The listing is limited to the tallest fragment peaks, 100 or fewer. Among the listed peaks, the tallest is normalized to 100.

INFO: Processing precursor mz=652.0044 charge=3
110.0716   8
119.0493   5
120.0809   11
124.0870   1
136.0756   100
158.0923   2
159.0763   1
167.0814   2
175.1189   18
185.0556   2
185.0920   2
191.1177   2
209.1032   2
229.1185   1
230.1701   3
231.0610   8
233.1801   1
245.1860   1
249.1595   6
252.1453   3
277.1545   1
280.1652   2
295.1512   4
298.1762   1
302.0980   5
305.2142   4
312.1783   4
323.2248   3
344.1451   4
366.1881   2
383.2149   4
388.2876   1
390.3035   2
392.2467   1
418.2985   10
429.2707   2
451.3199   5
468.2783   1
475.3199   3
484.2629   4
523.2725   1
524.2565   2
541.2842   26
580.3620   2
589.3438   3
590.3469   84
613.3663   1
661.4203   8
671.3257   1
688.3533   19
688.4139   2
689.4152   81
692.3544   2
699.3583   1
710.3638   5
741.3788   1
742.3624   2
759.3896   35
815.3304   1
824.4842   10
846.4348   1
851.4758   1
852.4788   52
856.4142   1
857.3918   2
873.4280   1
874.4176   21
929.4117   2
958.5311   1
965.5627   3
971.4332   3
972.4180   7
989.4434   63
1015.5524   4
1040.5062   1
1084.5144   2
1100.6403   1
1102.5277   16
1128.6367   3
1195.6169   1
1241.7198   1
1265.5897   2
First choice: [+304.2071]-LGDVYIN[+0.9840]DAFGTAHR
Est. probability: 0.99
Also possible: none
Chemical formula: C81[13C]7H133N21[15N]2O27
Calculated mass: 1952.9917 Da
Intensity explained: 90%
From protein: Phosphoglycerate kinase (PGK1, A0A9F2N9F4)
Order not fixed by the main ion series: none
Fragment matches: 110.07 [H immonium]; 120.08 [F immonium]; 136.08 [Y immonium]; 158.09 [y_1-NH3+]; 159.08 [GT internal]; 175.12 [y_1+]; 209.10 [AH internal]; 229.12 [IN[+0.9840] internal]; 231.06 [N[+0.9840]D internal]; 249.16 [YI-CO internal]; 277.15 [YI internal]; 295.15 [y_2-NH3+]; 302.10 [N[+0.9840]DA internal]; 305.21 [cleaved tag]; 312.18 [y_2+]; 344.15 [IN[+0.9840]D internal]; 366.19 [y_3-NH3+]; 383.21 [y_3+]; 390.30 [a_1+]; 418.30 [b_1+]; 475.32 [b_2+]; 484.26 [y_4+]; 523.27 [y_5-H2O+]; 524.26 [y_5-NH3+]; 541.28 [y_5+]; 590.35 [b_3+]; 661.42 [a_4+]; 671.33 [y_6-NH3+]; 688.35 [y_6+]; 689.42 [b_4+]; 741.38 [y_7-H2O+]; 742.36 [y_7-NH3+]; 759.39 [y_7+]; 824.48 [a_5+]; 852.48 [b_5+]; 856.41 [y_8-H2O+]; 857.39 [y_8-NH3+]; 874.42 [y_8+]; 965.56 [b_6+]; 971.43 [y_9-H2O+]; 972.42 [y_9-NH3+]; 989.44 [y_9+]; 1084.51 [y_10-H2O+]; 1102.53 [y_10+]; 1195.62 [b_8+]; 1265.59 [y_11+]

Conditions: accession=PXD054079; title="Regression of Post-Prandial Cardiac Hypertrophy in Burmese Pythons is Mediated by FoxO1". Sample origin: Python bivittatus. Recorded for this sample: material: heart ventricle tissue; mixed: pooled feeding timepoints (TMT multiplex). The protease used was trypsin. Mass spectrometer used: Q Exactive HF-X. Fragment peaks have been charge-reduced to 1+ wherever their charge could be determined.